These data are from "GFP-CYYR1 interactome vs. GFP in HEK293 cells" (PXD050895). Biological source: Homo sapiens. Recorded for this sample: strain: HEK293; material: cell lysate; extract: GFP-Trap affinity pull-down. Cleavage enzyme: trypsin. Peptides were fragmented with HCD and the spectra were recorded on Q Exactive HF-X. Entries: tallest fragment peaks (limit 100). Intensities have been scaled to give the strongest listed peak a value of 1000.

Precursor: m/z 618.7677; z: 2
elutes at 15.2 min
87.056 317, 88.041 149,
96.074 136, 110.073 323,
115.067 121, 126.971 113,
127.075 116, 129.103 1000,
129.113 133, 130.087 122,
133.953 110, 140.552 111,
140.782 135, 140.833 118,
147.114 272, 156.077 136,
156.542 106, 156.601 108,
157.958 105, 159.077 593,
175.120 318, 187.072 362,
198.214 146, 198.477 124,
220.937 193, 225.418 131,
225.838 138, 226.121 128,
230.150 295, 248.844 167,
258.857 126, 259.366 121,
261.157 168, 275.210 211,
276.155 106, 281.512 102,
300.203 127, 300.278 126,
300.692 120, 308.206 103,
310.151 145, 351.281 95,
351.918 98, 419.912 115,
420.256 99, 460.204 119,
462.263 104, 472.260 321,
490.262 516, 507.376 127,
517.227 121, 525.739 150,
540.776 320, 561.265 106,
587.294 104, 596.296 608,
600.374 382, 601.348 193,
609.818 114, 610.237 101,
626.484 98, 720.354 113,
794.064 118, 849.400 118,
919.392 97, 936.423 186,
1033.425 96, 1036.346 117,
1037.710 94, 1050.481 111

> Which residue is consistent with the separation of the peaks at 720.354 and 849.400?
The gap is 129.046, which matches glutamate (E), residue mass 129.043.

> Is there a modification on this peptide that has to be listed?
No modifications to list.

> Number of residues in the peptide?
Length: 11 residues.

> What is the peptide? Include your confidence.
DANSENCNKNK
Probability correct: 0.99

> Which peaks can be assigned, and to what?
y1 147.114, y2 261.157, y6 720.354, y7 849.400, y8 936.423, y9 1050.481, y9^2 525.739, y10^2 561.265, b2 187.072, y1-H2O 129.103, y1-NH3 130.087, y8-NH3 919.392, y8-NH3^2 460.204, y9-NH3 1033.425, y9-NH3^2 517.227, a1 88.041, a2 159.077, imm. N 87.056

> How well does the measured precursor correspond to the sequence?
Using the theoretical m/z of 618.7673, one obtains an error of +0.6 ppm.